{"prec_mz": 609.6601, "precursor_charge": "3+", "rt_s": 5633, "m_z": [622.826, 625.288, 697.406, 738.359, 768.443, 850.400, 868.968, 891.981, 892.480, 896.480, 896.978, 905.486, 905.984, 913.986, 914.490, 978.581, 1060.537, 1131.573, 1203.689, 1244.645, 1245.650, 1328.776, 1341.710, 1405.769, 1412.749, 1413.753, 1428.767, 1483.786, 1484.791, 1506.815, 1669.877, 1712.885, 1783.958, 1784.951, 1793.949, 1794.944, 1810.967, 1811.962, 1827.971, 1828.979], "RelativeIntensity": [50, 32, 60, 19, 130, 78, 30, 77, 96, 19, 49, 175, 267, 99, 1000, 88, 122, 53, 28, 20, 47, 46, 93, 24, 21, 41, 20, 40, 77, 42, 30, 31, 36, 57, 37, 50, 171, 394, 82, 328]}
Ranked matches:
1. VMPAALPAIPQPVCTYR (0.35)
Observed mass: 1825.958 Da
Peak annotations: 622.826 (y11++), 738.359 (y6), 913.986 (precursor++), 1244.645 (y11), 1428.767 (y13)

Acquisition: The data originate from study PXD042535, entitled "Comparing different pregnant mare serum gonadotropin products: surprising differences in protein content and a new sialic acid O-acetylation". The sample derives from Equus caballus. Conditions of this sample: material: pregnant mare serum gonadotropin product; product: company C. Peptides were generated by digestion with trypsin. Run on Q Exactive.